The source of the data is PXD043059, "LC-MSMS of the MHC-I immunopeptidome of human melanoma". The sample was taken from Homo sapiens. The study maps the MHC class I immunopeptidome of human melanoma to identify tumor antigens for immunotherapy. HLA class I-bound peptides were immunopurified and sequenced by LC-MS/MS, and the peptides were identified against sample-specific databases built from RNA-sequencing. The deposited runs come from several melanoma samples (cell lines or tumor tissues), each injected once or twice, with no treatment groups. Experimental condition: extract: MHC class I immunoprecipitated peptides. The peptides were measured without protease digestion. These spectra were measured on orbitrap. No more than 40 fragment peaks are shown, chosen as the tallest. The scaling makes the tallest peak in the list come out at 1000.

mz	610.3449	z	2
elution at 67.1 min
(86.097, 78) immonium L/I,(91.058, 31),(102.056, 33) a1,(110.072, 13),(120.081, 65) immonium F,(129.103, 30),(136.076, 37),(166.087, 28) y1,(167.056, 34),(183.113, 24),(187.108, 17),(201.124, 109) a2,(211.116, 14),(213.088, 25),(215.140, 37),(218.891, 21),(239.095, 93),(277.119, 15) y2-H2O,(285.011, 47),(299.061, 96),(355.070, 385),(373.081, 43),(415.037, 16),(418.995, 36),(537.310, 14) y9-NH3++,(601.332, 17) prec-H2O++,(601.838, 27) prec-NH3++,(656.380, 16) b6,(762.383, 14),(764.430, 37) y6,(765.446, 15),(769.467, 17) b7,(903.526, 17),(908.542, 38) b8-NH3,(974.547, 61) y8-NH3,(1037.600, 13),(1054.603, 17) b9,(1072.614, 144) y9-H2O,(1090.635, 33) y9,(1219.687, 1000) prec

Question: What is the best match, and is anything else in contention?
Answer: EVARSILREF
Est. probability: 0.99
Competing matches: -

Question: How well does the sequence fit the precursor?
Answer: Error in ppm: +2.6 (calculated m/z 610.3433).

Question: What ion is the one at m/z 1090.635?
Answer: m/z 1090.635 = y9; the last 9 residues (VARSILREF), charge 1+.